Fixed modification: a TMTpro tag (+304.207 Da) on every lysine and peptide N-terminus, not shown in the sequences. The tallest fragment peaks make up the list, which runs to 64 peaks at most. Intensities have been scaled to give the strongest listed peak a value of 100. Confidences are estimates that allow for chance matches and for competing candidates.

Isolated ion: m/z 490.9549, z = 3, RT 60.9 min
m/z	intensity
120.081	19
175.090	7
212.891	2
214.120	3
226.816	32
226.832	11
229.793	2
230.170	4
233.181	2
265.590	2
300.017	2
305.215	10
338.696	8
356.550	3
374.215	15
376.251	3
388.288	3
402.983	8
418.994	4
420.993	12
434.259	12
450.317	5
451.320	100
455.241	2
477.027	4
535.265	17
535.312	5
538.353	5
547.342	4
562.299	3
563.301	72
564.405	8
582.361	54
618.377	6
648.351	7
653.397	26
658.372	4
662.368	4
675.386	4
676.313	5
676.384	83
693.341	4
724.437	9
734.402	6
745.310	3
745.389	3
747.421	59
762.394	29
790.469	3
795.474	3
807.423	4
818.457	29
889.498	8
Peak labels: y1 451.320, y2 582.361, y3 653.397, y4 724.437, y5 795.474, b1 434.259, b2 563.301, b3 676.384, b4 747.421, b5 818.457, b6 889.498, b3-H2O 658.372, a5 790.469, AAA internal 214.120, cleaved tag 305.215
Matches:
* EELAAAMK | 0.80
* EEIAAAMK | 0.20
Precursor neutral mass: 1469.843 Da

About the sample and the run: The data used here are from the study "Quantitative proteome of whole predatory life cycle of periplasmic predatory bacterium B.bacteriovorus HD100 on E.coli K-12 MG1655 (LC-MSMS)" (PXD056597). Organism: Bdellovibrio bacteriovorus HD100. Sample details: strain: HD100 and K-12 MG1655; material: cell pellet; genotype: wild type; medium: Ca/HEPES buffer. The peptides result from digestion with trypsin. Spectra from Orbitrap Fusion Lumos.